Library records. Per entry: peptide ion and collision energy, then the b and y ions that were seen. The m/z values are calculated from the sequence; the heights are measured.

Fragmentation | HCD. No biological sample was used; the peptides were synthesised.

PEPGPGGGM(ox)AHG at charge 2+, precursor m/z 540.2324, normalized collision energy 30
213.098 2 y2
227.103 25 b2
350.148 22 y8++
378.658 8 y9++
381.177 2 b4
427.185 100 y10++
488.192 1 y5
491.706 2 y11++
545.214 2 y6
602.235 3 y7
699.288 8 y8
756.309 9 y9
853.362 30 y10

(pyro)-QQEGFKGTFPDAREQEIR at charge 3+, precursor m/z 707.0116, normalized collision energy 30
175.119 7 y1
240.098 13 b2
288.203 25 y2
369.140 5 b3
426.162 17 b4
451.246 100 y7++
545.304 2 y4
557.286 5 y9++
573.230 3 b5
630.820 5 y10++
674.347 2 y5
681.344 6 y11++
709.855 44 y12++
758.347 2 b7
773.902 22 y13++
847.436 4 y14++
859.394 2 b8
875.947 6 y15++
916.416 7 b16++
940.469 3 y16++
1006.463 2 b9
1218.543 11 b11

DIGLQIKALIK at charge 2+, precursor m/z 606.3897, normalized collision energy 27
147.113 29 y1
229.118 17 b2
260.197 15 y2
286.140 40 b3
373.281 4 y3
399.224 12 b4
407.281 6 y7++
420.253 1 b8++
444.318 11 y4
463.823 12 y8++
476.795 2 b9++
492.334 100 y9++
527.282 10 b5
548.876 54 y10++
572.413 16 y5
640.366 9 b6
685.497 23 y6
768.461 1 b7
813.556 36 y7
839.499 10 b8
926.640 5 y8
952.583 22 b9
983.661 41 y9
1065.667 16 b10

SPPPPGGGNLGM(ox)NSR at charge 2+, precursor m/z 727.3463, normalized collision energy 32
175.119 1 y1
185.092 41 b2
282.145 21 b3
379.198 4 b4
538.251 23 y11++
580.251 3 y5
586.777 94 y12++
635.304 100 y13++
683.830 21 y14++
693.335 2 y6
864.399 2 y8
921.421 2 y9
978.442 6 y10
1075.495 33 y11
1172.548 40 y12
1269.600 50 y13

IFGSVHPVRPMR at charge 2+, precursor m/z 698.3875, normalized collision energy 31
175.119 56 y1
261.160 16 b2
306.159 4 y2
318.181 11 b3
378.221 8 y6++
403.212 39 y3
405.213 18 b4
446.750 45 y7++
496.285 12 y8++
504.282 7 b5
539.801 12 y9++
559.313 8 y4
568.311 36 y10++
611.332 2 b11++
641.341 43 b6
641.846 50 y11++
658.382 2 y5
738.393 100 b7
755.435 60 y6
837.462 5 b8
892.493 20 y7
991.562 2 y8
993.563 16 b9
1135.615 8 y10
1221.656 22 b11

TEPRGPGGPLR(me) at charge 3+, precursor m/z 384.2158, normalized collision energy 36
189.135 30 y1
200.139 4 y3++
231.098 9 b2
302.219 4 y2
305.687 3 y6++
399.271 5 y3
412.248 7 y8++
456.293 5 y4
460.775 100 y9++
513.314 10 y5
525.296 2 y10++
610.367 12 y6
667.389 34 y7

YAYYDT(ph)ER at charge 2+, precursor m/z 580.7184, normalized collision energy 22
175.119 5 y1
235.108 69 b2
304.162 6 y2
398.171 18 b3
463.668 51 y6++
485.176 4 y3
499.187 8 y7++
561.234 3 b4
600.203 20 y4
763.266 47 y5
926.329 100 y6
997.366 22 y7